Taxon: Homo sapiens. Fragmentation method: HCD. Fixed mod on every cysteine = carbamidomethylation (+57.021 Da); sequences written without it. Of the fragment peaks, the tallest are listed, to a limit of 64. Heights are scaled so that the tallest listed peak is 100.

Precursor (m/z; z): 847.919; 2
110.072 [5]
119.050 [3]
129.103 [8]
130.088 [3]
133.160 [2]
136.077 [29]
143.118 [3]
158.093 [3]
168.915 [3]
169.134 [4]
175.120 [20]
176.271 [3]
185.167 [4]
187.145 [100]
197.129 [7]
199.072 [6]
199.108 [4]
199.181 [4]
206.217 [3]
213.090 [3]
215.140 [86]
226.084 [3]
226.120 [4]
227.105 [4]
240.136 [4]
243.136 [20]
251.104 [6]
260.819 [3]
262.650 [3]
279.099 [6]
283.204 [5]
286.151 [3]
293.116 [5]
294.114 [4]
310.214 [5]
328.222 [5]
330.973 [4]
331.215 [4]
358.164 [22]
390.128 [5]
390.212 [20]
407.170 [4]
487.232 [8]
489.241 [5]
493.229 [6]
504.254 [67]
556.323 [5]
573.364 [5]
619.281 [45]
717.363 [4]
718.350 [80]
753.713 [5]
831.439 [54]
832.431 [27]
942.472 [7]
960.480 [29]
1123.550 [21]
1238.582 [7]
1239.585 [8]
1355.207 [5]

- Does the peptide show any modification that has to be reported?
  Yes, report deamidation on Q7.

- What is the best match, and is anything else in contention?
  TLLEDYQ(deam)IVDNSQR [confident, 99%]

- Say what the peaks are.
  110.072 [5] [?]
119.050 [3] [?]
129.103 [8] [?]
130.088 [3] [?]
133.160 [2] [?]
136.077 [29] [imm(Y)]
143.118 [3] [?]
158.093 [3] [y1-NH3]
168.915 [3] [?]
169.134 [4] [?]
175.120 [20] [y1]
176.271 [3] [?]
185.167 [4] [?]
187.145 [100] [a2]
197.129 [7] [b2-H2O]
199.072 [6] [?]
199.108 [4] [?]
199.181 [4] [?]
206.217 [3] [?]
213.090 [3] [?]
215.140 [86] [b2]
226.084 [3] [?]
226.120 [4] [?]
227.105 [4] [?]
240.136 [4] [?]
243.136 [20] [int LE]
251.104 [6] [int DY-CO]
260.819 [3] [?]
262.650 [3] [?]
279.099 [6] [int DY]
283.204 [5] [?]
286.151 [3] [y2-NH3]
293.116 [5] [int YQ(deam)]
294.114 [4] [?]
310.214 [5] [b3-H2O]
328.222 [5] [b3]
330.973 [4] [?]
331.215 [4] [?]
358.164 [22] [int LED]
390.128 [5] [?]
390.212 [20] [y3]
407.170 [4] [?]
487.232 [8] [y4-NH3]
489.241 [5] [?]
493.229 [6] [?]
504.254 [67] [y4]
556.323 [5] [?]
573.364 [5] [?]
619.281 [45] [y5]
717.363 [4] [?]
718.350 [80] [y6]
753.713 [5] [?]
831.439 [54] [y7]
832.431 [27] [?]
942.472 [7] [y8-H2O]
960.480 [29] [y8]
1123.550 [21] [y9]
1238.582 [7] [y10]
1239.585 [8] [y10 M+1]
1355.207 [5] [?]

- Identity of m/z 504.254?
  That's y4 at m/z 504.254, in other words the last 4 residues (NSQR), charge 1+.

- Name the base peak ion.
  The peak at m/z 187.145 is a2: the first 2 residues (TL), charge 1+, minus CO.

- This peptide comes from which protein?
  Spartin (SPART, Q8N0X7), residues 623 to 636.